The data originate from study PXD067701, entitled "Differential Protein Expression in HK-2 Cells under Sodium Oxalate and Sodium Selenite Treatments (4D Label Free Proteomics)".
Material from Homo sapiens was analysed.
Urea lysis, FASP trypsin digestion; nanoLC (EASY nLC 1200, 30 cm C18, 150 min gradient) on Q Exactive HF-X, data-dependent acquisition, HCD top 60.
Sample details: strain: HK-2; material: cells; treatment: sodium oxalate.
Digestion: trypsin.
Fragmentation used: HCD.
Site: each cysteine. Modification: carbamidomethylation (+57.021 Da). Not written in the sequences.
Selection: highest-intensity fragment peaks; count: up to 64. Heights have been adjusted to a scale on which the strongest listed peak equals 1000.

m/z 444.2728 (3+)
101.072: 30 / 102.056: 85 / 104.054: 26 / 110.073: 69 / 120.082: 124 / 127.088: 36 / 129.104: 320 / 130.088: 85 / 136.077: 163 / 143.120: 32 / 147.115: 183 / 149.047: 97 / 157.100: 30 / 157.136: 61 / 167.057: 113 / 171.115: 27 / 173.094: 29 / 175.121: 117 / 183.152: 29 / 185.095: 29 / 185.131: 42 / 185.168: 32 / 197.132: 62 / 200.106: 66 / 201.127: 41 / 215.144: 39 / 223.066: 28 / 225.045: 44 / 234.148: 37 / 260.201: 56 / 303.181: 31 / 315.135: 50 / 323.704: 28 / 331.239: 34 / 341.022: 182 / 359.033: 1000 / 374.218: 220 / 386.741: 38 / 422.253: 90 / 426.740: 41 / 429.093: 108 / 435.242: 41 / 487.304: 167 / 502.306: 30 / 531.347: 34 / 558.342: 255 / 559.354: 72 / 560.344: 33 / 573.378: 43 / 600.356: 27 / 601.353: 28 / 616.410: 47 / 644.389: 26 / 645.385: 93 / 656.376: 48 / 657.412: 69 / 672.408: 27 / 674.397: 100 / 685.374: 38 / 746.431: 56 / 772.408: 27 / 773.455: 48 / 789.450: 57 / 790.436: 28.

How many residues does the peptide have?
12 amino acid residues.

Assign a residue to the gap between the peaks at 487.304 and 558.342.
The peaks are 71.038 apart, matching alanine (A) with residue mass 71.037.

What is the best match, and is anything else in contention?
{"ATKPLYVALAQR": 0.99}

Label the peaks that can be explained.
imm. Q (101.072), imm. Y (136.077), b2 (173.094), y1 (175.121), y2 (303.181), y3 (374.218), y4 (487.304), internal-KPLY (502.306), y5 (558.342), y6 (657.412), b6 (674.397)

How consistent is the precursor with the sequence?
Using the theoretical m/z of 444.2662, one obtains an error of +14.8 ppm.